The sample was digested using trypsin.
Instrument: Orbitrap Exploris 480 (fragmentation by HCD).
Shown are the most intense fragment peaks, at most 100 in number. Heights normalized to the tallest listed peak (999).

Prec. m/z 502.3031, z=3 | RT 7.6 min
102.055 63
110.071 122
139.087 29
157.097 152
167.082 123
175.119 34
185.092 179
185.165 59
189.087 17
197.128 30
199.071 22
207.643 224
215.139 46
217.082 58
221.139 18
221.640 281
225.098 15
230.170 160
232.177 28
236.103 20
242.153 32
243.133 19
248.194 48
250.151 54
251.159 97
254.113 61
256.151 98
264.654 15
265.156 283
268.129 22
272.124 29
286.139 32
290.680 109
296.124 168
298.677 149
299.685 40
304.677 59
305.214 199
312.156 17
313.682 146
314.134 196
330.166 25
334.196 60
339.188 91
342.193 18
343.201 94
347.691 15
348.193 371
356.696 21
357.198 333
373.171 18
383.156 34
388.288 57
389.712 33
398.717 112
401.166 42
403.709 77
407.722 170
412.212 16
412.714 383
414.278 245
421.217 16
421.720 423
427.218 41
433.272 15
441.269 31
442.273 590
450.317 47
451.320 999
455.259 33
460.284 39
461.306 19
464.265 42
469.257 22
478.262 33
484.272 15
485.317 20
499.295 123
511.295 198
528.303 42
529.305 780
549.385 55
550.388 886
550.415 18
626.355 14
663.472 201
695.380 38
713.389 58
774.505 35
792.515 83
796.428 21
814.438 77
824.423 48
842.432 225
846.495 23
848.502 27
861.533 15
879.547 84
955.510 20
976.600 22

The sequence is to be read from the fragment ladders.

Precursor m/z = 502.3031, charge = 3+, neutral mass = 1503.887 Da.

y ladder as read from the C-terminus, with water plus a proton (19.018) as the base:
y1 451.320: +432.302 = K(+304.21)
y2 550.388: +99.068 = V
y3 663.472: +113.084 = L/I
y4 792.515: +129.043 = E
y5 879.547: +87.032 = S
y6 976.600: +97.053 = P
MH+ minus the last y ion: 528.29 = a gap, perhaps H + S, after taking off the terminal +304.21

Take a proton (1.007) as the start and read the b series from the N-terminus:
b1 442.273: +441.266 = H with the terminal +304.21
b2 529.305: +87.032 = S
b3 626.355: +97.050 = P
b4 713.389: +87.034 = S
b5 842.432: +129.043 = E
b6 955.510: +113.078 = L/I
Gap from the last b ion to MH+ - H2O: 531.37 = a gap, perhaps K(+304.21) + V

The peptide that matches is (tmtpro)-HSPSEIVK(tmtpro), with a calculated mass of 1503.891 Da. These steps cannot tell L from I.

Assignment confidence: 0.99
Matched peaks: 451.32 = y1; 550.39 = y2; 529.31 = b2; 442.27 = b1; 421.72 = b5²⁺; 412.71 = b5-H2O²⁺; 348.19 = b4-H2O²⁺; 357.20 = b4²⁺; 265.16 = b2²⁺; 221.64 = b1²⁺; 414.28 = a1; 842.43 = b5; 663.47 = y3; 305.21 = tag ion; 511.30 = b2-H2O; 314.13 = internal-PSE; 185.09 = internal-SP; 296.12 = internal-PSE-H2O; 157.10 = internal-SP-CO; 313.68 = b3²⁺; 167.08 = internal-SP-H2O; 110.07 = immonium H; 256.15 = b2-H2O²⁺; 879.55 = y5; 792.52 = y4; 814.44 = a5; 102.06 = immonium E; 254.11 = internal-SPS-H2O; 304.68 = b3-H2O²⁺; 217.08 = internal-SE; 713.39 = b4; 824.42 = b5-H2O; 215.14 = internal-EI-CO; 401.17 = internal-SPSE; 427.22 = internal-PSEI; 695.38 = b4-H2O; 774.51 = y4-H2O; 478.26 = b6²⁺; 272.12 = internal-SPS; 330.17 = internal-SEI; 469.26 = b6-H2O²⁺; 976.60 = y6; 199.07 = internal-SE-H2O; 955.51 = b6; 243.13 = internal-EI; 189.09 = internal-SE-CO; 312.16 = internal-SEI-H2O; 861.53 = y5-H2O; 626.36 = b3